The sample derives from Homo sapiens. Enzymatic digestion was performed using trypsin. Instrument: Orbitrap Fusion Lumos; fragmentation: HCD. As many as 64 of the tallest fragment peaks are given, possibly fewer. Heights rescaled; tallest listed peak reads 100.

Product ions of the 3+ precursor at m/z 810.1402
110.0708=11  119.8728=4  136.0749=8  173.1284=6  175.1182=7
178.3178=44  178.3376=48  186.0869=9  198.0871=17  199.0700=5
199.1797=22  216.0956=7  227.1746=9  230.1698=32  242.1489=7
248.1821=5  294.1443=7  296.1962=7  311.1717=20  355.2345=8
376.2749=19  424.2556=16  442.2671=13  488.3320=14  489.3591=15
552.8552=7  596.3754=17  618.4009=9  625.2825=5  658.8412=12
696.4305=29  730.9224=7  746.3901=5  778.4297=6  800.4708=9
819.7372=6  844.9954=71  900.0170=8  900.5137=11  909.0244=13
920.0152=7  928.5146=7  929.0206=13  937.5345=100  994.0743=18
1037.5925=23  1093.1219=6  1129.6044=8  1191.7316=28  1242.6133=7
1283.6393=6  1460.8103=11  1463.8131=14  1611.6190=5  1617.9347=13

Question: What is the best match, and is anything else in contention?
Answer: LLQSIGQAPESISEK[+229.1629]ELK[+229.1629]
Confidence in the match: secure, 99%

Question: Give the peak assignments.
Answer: int GQ = 186.09, int QS-H2O = 198.09, a2 = 199.18, int QS = 216.10, b2 = 227.17, whole tag = 230.17, int LQ = 242.15, b3 = 355.23, y1 = 376.27, b4-H2O = 424.26, b4 = 442.27, y4²⁺ = 488.33, y2 = 489.36, y5²⁺ = 552.86, y6²⁺ = 596.38, y3 = 618.40, y8²⁺ = 696.43, y10-H2O²⁺ = 800.47, y11²⁺ = 845.00, y12-H2O²⁺ = 900.02, y12-NH3²⁺ = 900.51, y12²⁺ = 909.02, y13-NH3²⁺ = 929.02, y13²⁺ = 937.53, y14²⁺ = 994.07, y15²⁺ = 1037.59, y16-NH3²⁺ = 1093.12, y6 = 1191.73, y10 = 1617.93

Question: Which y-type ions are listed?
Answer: y1, y2, y3, y4, y5, y6, y8, y10, y11, y12, y13, y14 and y15.

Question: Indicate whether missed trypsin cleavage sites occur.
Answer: 1, C-terminal to K15.